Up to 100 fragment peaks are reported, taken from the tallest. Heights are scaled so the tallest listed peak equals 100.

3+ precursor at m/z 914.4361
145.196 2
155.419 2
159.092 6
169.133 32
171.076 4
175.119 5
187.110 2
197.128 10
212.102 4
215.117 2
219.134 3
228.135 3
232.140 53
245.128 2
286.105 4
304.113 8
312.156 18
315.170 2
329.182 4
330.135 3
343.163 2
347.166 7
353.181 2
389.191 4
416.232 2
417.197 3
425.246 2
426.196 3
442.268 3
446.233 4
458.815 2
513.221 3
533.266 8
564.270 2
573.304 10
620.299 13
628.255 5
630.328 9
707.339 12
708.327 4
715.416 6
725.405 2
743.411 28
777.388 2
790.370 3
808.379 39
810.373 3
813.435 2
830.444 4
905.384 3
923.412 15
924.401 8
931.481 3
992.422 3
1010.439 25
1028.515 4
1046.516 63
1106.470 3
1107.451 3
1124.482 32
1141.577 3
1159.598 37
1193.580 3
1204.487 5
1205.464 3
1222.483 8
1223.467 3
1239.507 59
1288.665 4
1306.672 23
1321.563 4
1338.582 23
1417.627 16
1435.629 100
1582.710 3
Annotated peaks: 1435.63 y(14); 1046.52 b(10); 1239.51 y(12); 232.14 y(2); 808.38 y(8); 1159.60 b(11); 169.13 internal PV-28; 1124.48 y(11); 743.41 b(7); 1010.44 y(10); 1306.67 b(12); 1338.58 y(13); 312.16 b(3)-17; 1417.63 y(14)-18; 923.41 y(9); 620.30 y(6); 707.34 y(7); 197.13 internal PV; 573.30 b(5); 630.33 b(6); 1222.48 y(12)-17; 533.27 y(5); 304.11 internal STD; 347.17 y(3); 715.42 a(7); 175.12 y(1); 628.26 internal PVDNSD; 830.44 b(8); 286.11 internal STD-18; 1288.67 b(12)-18; 446.23 y(4); 329.18 b(3); 1028.52 b(10)-18; 1321.56 y(13)-17; 1107.45 y(11)-17; 1582.71 y(15); 426.20 internal PVDN; 442.27 b(4); 790.37 y(8)-18; 417.20 internal ISTD; 1106.47 y(11)-18; 992.42 y(10)-18; 215.12 y(2)-17; 245.13 internal FP; 187.11 internal SV; 725.41 b(7)-18
Candidate sequences:
* KAELMGISTDIFPVDNSDTSSSVDGR [secure]
Modified residues: none
Calculated monoisotopic mass: 2740.2862 Da
Mass error: +0.1 ppm
Matched intensity: 89%
Bonds covered: 22 of 25
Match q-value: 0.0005
Source protein: PHD finger protein 14 (PHF14, O94880)
Protein positions: 582-607
Taxon: Homo sapiens
Observed mass: 2740.286 Da

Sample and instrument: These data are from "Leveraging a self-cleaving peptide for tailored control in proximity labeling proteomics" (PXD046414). The sample was prepared from Homo sapiens. Experimental condition: material: cells; extract: streptavidin pull-down of biotinylated proteins. Proteins were proteolysed with trypsin. Which instrument? Q Exactive HF. Fragments with a clear isotope pattern were recalculated as singly charged ions.